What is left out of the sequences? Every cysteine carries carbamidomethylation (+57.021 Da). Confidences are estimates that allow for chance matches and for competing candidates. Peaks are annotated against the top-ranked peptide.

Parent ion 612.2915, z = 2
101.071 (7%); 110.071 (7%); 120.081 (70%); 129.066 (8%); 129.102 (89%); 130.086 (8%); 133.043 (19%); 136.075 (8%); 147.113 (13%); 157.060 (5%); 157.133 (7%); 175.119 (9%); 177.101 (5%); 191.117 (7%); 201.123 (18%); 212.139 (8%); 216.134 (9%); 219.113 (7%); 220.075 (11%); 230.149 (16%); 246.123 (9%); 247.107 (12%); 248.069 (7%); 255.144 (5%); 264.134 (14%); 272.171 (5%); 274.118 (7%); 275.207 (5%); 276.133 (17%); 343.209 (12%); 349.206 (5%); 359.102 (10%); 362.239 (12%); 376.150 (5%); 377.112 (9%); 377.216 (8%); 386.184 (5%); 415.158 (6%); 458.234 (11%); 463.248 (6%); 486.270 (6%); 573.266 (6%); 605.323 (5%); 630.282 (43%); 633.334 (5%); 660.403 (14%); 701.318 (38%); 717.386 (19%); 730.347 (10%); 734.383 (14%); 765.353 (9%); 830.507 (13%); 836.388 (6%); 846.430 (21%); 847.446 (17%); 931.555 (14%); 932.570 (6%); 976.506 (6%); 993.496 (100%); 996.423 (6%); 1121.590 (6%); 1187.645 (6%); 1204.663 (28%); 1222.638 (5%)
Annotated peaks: y1-H2O at 129.102 | imm(F) at 120.081 | a1 at 133.043 | y2-H2O at 230.149 | y6 at 734.383 | y1 at 147.113 | a2 at 220.075 | b3-H2O at 359.102 | b3 at 377.112 | y1-NH3 at 130.086 | b2 at 248.069 | imm(H) at 110.071 | y4 at 486.270 | y8 at 976.506 | y5 at 633.334 | y3 at 349.206 | internal-TFH at 386.184
Call: CSEITFHTTK
Confidence: 99%
Modified residues: only the fixed ones
Error: +2.6 ppm
Explained intensity: 33%
Bond coverage: 7 of 9
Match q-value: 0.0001
Protein match: Diacylglycerol kinase alpha (DGKA, P23743)
Position in protein: 682-691
Precursor neutral mass: 1222.568 Da
Residues the ladder does not order: C1-S2

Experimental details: Taxonomy: Homo sapiens. Sample conditions: strain: peripheral blood mononuclear cells; material: whole cell lysate; extract: affinity pull-down on immobilised UNC0965 (biotinylated UNC0638). Digestion was done with trypsin. Instrument of acquisition: Q Exactive. Multiply charged fragments may be listed at their singly charged m/z, since the data were charge-deconvoluted.